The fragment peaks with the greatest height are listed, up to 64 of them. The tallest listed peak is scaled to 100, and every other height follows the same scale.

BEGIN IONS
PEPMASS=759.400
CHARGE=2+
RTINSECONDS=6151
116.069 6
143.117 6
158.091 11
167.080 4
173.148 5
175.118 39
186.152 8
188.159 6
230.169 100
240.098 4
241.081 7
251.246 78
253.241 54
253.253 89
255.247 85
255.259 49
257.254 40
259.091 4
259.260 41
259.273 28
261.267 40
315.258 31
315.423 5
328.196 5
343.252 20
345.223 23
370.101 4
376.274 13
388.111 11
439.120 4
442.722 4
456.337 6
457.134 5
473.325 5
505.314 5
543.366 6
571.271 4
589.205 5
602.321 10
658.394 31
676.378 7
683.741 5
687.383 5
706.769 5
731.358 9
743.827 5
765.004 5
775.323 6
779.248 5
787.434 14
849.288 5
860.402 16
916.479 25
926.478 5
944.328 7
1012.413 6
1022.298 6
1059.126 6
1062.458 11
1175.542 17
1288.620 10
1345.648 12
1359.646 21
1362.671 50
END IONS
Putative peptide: [TMT6plex]-ILSDEEQEGLR [0.99]
Modifications: a TMT 6/10/11-plex tag on the N-terminus | Formula: C61[13C]4H109N16[15N]O24 | Theoretical neutral mass: 1516.7936 Da | Matched intensity: 32% | Bonds covered: 8 of 10 | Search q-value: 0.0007 | Organism: Mytilus galloprovincialis | Neutral mass: 1516.785 Da | Order not shown by the fragments: Q7-E8, G9-L10
Fragment annotation:
m/z 175.118: y(1)
m/z 345.223: y(3)
m/z 602.321: y(5)
m/z 731.358: y(6)
m/z 860.402: y(7)
m/z 1062.458: y(9)
m/z 1175.542: y(10)
m/z 343.252: b(1)
m/z 456.337: b(2)
m/z 543.366: b(3)
m/z 658.394: b(4)
m/z 787.434: b(5)
m/z 916.479: b(6)
m/z 158.091: y(1)-NH3
m/z 328.196: y(3)-NH3
m/z 315.258: a(1)
m/z 230.169: intact tag

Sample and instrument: The analysed material came from Mytilus galloprovincialis. Sample conditions: material: oocytes; multiplexed conditions: seawater control, DMSO 1.5 M, ethylene glycol 1.5 M, each cryoprotectant with flash freezing or monitored slow freezing; fraction: 1. The peptides result from digestion with trypsin. Recorded on LTQ Orbitrap Elite.